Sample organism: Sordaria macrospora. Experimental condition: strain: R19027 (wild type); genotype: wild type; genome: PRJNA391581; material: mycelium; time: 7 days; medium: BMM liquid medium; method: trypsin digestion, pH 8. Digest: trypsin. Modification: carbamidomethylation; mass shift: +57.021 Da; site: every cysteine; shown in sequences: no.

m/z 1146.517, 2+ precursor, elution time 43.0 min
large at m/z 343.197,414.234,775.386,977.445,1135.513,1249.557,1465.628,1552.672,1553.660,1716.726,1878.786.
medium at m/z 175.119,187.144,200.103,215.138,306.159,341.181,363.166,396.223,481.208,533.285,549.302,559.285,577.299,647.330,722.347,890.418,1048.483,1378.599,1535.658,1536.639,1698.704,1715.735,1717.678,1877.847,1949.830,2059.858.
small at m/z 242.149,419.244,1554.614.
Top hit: TIQAYYSSENSASDQNNLMR - almost certain, 99%
Mods: none
Formula: C94H146N28O37S
Calculated mass: 2291.0124 Da
Intensity explained: 77%
Backbone bonds with an ion: 18 of 19
Protein match: Sialidase domain-containing protein (SMACR_05858, A0A8S8ZM55)
Protein's organism: Sordaria macrospora
Order not shown by the fragments: T1-I2
Assignments: 175.119: y1, 306.159: y2, 419.244: y3, 533.285: y4, 647.330: y5, 775.386: y6, 890.418: y7, 977.445: y8, 1048.483: y9, 1135.513: y10, 1249.557: y11, 1378.599: y12, 1465.628: y13, 1552.672: y14, 1715.735: y15, 1878.786: y16, 1949.830: y17, 215.138: b2, 343.197: b3, 414.234: b4, 577.299: b5, 1698.704: y15-NH3, 2059.858: y18-H2O, 396.223: b4-H2O, 559.285: b5-H2O, 722.347: b6-H2O, 187.144: a2, 549.302: a5, 200.103: internal-QA, 242.149: internal-IQ, 363.166: internal-QAY